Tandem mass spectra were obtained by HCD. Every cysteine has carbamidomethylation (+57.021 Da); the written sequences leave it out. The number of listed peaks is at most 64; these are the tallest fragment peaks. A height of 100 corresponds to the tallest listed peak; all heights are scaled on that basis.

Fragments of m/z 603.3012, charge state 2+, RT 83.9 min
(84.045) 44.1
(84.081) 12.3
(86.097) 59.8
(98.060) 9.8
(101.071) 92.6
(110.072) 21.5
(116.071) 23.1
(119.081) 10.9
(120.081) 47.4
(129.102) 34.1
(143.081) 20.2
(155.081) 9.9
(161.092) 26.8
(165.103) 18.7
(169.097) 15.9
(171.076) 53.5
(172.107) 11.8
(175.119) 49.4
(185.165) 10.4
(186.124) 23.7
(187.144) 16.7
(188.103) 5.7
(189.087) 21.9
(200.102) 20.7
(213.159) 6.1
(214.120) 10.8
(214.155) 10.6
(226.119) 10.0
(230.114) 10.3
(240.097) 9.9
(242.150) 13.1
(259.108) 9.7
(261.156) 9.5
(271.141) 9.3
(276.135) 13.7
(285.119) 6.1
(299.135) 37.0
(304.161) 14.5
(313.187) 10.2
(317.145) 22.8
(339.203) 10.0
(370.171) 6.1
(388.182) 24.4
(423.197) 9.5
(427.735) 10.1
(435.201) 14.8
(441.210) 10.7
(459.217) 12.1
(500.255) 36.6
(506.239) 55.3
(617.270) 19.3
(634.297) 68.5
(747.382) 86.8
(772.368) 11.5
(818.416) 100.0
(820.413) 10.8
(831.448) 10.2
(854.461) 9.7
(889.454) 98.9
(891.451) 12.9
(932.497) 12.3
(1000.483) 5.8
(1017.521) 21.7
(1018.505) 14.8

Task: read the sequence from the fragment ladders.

Neutral precursor mass: 1204.588 Da, from m/z 603.3012 at charge 2+.

Series: y; read from: C-terminus; start: water plus a proton (19.018):
y1 175.119: +156.101 = R
y2 304.161: +129.042 = E
y3 435.201: +131.040 = M
y4 506.239: +71.038 = A
y5 634.297: +128.058 = Q
y6 747.382: +113.085 = L/I
y7 818.416: +71.034 = A
y8 889.454: +71.038 = A
y9 1017.521: +128.067 = Q
Step from the final y ion to the whole peptide (MH+): 188.07 = a gap that could be G + M, or S + T

b series read N-terminus first; origin at a proton (1.007):
b2 189.087: +188.080 = a gap that could be G + M, or S + T
b3 317.145: +128.058 = Q
b4 388.182: +71.037 = A
b5 459.217: +71.035 = A

Reading, N- to C-terminus: [188.080]QAALQAMER (unresolved stretches are given as masses). Each L may be isoleucine.

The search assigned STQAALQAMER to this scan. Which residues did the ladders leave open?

ST weighs 188.080, for the gap of 188.080.
The whole peptide comes to 1204.587 Da, against 1204.588 measured.

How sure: secure
Ion assignments: [(175.119, "y1"), (304.161, "y2"), (435.201, "y3"), (506.239, "y4"), (634.297, "y5"), (747.382, "y6"), (818.416, "y7"), (889.454, "y8"), (1017.521, "y9"), (189.087, "b2"), (317.145, "b3"), (388.182, "b4"), (459.217, "b5"), (617.270, "y5-NH3"), (1000.483, "y9-NH3"), (500.255, "y9-H2O^2+"), (171.076, "b2-H2O"), (299.135, "b3-H2O"), (370.171, "b4-H2O"), (441.210, "b5-H2O"), (161.092, "a2"), (143.081, "internal-AA"), (172.107, "internal-QA-CO"), (200.102, "internal-QA"), (214.155, "internal-LQ-CO"), (230.114, "internal-TQ"), (242.150, "internal-LQ"), (271.141, "internal-QAA"), (313.187, "internal-ALQ"), (84.045, "E-H2O immonium"), (86.097, "L/I immonium"), (101.071, "Q immonium")]